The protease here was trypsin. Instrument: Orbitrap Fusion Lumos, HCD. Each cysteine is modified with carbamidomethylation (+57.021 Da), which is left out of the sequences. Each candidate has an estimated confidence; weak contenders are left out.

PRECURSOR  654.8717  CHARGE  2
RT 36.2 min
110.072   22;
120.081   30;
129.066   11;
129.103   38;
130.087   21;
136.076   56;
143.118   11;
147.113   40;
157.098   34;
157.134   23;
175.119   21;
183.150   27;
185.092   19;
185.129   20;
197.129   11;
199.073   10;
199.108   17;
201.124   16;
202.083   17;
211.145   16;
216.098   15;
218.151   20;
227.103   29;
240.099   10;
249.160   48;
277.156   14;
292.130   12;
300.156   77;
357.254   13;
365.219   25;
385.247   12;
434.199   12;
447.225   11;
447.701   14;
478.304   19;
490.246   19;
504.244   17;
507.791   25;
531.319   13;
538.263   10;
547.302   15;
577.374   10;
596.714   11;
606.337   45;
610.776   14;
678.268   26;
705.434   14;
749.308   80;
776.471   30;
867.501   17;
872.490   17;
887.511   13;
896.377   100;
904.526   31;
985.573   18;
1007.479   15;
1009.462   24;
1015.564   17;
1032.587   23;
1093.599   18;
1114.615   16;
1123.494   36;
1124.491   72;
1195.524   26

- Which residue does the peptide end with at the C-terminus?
  That is lysine (K).

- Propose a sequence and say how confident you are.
  LYQQAQVIFAK
Conf.: 99%

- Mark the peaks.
  y1 (147.11), y2 (218.15), y3 (365.22), y4 (478.30), y5 (577.37), y6 (705.43), y7 (776.47), y8 (904.53), y9 (1032.59), b2 (277.16), y1-H2O (129.10), y1-NH3 (130.09), y2-NH3 (201.12), y9-NH3 (1015.56), a2 (249.16), imm. F (120.08), imm. Y (136.08)

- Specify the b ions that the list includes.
  b2.

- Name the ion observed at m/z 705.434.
  The m/z 705.434 peak is y6, meaning the last 6 residues (QVIFAK), charge 1+.

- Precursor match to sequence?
  Calculation gives m/z 654.8692, hence an error of +3.9 ppm.